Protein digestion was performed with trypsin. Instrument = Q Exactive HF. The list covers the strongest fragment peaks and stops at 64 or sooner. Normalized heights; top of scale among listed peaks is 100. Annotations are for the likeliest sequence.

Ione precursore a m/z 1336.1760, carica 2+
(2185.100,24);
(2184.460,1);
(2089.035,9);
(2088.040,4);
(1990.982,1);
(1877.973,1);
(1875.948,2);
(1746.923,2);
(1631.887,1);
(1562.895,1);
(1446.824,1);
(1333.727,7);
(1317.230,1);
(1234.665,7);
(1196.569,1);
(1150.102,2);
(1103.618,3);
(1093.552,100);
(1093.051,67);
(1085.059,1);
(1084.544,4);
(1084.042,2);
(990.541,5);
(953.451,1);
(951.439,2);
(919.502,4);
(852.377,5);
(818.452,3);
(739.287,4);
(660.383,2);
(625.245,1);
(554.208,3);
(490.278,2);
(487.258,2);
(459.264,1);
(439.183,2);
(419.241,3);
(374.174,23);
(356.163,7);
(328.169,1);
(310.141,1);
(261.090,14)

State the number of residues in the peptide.
Its length is 25 residues.

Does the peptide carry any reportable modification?
No, there is none to report.

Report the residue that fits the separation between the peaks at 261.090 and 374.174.
The gap is 113.084, which matches leucine or isoleucine (L/I), residue mass 113.084.

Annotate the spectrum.
419.24 y3 | 490.28 y4 | 660.38 y6 | 818.45 y8 | 919.50 y9 | 990.54 y10 | 1103.62 y11 | 1234.67 y12 | 1333.73 y13 | 1446.82 y14 | 1631.89 y16 | 1746.92 y17 | 1875.95 y18 | 1990.98 y19 | 2088.04 y20 | 2185.10 y21 | 1093.05 y21^2 | 261.09 b2 | 374.17 b3 | 487.26 b4 | 1084.04 y21-H2O^2 | 1084.54 y21-NH3^2 | 356.16 b3-H2O | 459.26 a4 | 310.14 int. PPD | 439.18 int. PPDE | 554.21 int. PPDED | 625.25 int. PPDEDA | 1093.55 y21^2+i | 2089.04 y20+i

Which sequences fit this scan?
#1 EMLLPPDEDANIVMLATGTGIAPFR, probability 99%

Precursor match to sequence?
By calculation the m/z is 1336.1771, which means an error of -0.8 ppm.

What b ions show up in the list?
b2, b3 and b4.

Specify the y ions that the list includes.
y3, y4, y6, y8, y9, y10, y11, y12, y13, y14, y16, y17, y18, y19, y20 and y21.